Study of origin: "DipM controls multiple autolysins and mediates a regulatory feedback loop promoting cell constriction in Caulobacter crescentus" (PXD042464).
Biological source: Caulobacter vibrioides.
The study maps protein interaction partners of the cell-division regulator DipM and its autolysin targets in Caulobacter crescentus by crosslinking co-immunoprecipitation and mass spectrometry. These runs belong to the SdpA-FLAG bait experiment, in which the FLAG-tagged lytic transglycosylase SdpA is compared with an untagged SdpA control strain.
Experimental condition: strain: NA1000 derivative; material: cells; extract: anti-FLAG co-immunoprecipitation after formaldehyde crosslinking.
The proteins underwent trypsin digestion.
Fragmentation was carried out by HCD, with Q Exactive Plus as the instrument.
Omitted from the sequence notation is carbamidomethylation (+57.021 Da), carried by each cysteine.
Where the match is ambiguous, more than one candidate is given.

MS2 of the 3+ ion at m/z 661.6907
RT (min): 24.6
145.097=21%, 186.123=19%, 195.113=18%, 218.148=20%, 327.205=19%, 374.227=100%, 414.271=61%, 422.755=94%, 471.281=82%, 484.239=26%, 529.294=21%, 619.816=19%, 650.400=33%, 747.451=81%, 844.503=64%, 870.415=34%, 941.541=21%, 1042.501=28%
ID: TAPTKTEPSEPPPPAPLPR
Confidence: tentative, 60%
Not ruled out: none close
Peak annotations: 145.097 = a2 | 195.113 = internal PP | 374.227 = y7^2+ | 422.755 = y8^2+ | 471.281 = y9^2+ | 650.400 = y6 | 747.451 = y7 | 844.503 = y8 | 1042.501 = b10